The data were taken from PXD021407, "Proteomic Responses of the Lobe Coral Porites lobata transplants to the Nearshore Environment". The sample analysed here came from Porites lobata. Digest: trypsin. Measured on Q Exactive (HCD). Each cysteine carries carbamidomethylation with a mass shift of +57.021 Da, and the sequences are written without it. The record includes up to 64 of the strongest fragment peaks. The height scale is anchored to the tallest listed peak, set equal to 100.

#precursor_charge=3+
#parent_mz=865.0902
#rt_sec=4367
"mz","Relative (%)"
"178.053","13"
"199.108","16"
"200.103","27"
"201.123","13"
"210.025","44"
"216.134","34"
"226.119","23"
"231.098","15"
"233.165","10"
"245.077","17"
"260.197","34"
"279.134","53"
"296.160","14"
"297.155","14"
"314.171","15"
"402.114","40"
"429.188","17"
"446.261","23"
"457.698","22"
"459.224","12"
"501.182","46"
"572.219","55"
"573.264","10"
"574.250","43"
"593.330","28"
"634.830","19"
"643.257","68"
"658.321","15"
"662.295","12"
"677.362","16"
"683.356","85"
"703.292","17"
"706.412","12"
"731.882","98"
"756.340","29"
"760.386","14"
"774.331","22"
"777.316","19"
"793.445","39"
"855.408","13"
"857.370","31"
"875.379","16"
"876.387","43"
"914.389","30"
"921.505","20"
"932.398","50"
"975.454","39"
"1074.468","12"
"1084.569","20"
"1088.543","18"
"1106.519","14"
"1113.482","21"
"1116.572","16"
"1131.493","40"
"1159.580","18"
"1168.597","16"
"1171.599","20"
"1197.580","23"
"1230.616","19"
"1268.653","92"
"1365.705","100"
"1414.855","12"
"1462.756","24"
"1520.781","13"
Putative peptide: GAAPPTYDEATGPPPSYQSLFGEIK, probability 0.99
Molecular formula: C118H173N27O39
Share of listed intensity explained: 51%
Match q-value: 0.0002
Organism: Porites lobata
Order not fixed by the main ion series: G1-A3, P5-Y7, D8-T11, G22-E23, I24-K25
Identified fragments: y2 +IK 260.197, y4 +GE 446.261, y5 +F 593.330, y6 +L 706.412, y7 +S 793.445, y8 +Q 921.505, y9 +Y 1084.569, y10 +S 1171.599, y11 +P 1268.653, y11++ 634.830, y12 +P 1365.705, y12++ 683.356, y13 +P 1462.756, y13++ 731.882, y14++ +G 760.386, y22++ 1197.580, b3 +GAA 200.103, b4 +P 297.155, b7 +PTY 658.321, b11 1074.468, b12 +G 1131.493, b12-H2O 1113.482, int(PT) 199.108, int(SL) 201.123, int(DE) 245.077, int(PPT) 296.160, int(PPTY) 459.224, int(PPSYQ) 573.264, int(PPTYD) 574.250, int(PPTYDE) 703.292